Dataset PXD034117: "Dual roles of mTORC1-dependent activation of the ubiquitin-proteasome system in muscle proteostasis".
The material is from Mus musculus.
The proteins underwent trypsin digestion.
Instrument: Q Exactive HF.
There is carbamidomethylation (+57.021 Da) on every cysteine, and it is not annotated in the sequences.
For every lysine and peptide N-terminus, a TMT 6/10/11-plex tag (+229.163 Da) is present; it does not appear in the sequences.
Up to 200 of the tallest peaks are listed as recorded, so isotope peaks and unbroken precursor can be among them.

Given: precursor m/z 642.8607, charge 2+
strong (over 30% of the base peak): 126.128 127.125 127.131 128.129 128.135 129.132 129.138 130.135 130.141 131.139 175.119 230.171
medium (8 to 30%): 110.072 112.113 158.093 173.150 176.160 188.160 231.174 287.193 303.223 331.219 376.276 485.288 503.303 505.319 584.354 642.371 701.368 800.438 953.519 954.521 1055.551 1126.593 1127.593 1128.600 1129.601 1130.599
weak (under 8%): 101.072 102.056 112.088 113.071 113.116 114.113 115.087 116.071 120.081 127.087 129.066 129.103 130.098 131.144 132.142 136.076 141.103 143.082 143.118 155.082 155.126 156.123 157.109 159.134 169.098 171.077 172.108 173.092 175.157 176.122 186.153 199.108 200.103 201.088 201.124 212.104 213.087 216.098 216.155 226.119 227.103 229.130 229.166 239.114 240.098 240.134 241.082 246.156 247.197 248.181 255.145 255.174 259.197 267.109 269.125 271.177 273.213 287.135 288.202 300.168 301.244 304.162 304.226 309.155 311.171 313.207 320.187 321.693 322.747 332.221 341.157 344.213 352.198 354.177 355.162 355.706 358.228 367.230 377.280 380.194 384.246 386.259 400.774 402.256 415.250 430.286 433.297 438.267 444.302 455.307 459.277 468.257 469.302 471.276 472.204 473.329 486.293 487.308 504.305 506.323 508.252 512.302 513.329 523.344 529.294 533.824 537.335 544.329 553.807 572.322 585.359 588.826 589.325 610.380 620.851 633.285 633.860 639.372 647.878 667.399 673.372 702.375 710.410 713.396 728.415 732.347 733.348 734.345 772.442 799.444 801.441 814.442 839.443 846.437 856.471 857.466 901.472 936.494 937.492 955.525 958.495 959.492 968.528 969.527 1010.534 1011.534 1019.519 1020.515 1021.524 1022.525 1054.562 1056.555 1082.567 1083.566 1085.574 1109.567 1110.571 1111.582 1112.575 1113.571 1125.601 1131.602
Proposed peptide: PGSTEVPAAAR
Conf.: 99%
Modifications: only the fixed ones; Formula: C52[13C]4H94N15[15N]O18; Calculated mass: 1283.7037 Da; Precursor mass error: +2.5 ppm; Intensity explained: 59%; Cleavages seen: 9 of 10; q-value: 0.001; Measured neutral mass: 1283.707 Da; Order taken from the database: P7-A8
Annotation: 102.056 -> imm(E), 112.088 -> imm(R-NH3), 126.128 -> reporter, 127.125 -> reporter, 127.131 -> reporter, 128.129 -> reporter, 128.135 -> reporter, 129.132 -> reporter, 129.138 -> reporter, 130.135 -> reporter, 130.141 -> reporter, 131.139 -> reporter, 131.144 -> reporter, 132.142 -> reporter M+1, 157.109 -> y1-H2O, 158.093 -> y1-NH3, 175.119 -> y1, 176.122 -> y1 M+1, 229.130 -> y2-NH3, 230.171 -> whole tag, 231.174 -> whole tag M+1, 246.156 -> y2, 300.168 -> y3-NH3, 384.246 -> b2, 468.257 -> y5-NH3, 471.276 -> b3, 485.288 -> y5, 486.293 -> y5 M+1, 544.329 -> a4, 572.322 -> b4, 584.354 -> y6, 585.359 -> y6 M+1, 633.860 -> prec-H2O 2+, 673.372 -> a5, 701.368 -> b5, 702.375 -> b5 M+1, 713.396 -> y7, 772.442 -> a6, 800.438 -> b6, 801.441 -> b6 M+1, 814.442 -> y8, 901.472 -> y9, 958.495 -> y10, 959.492 -> y10 M+1, 968.528 -> b8, 969.527 -> b8 M+1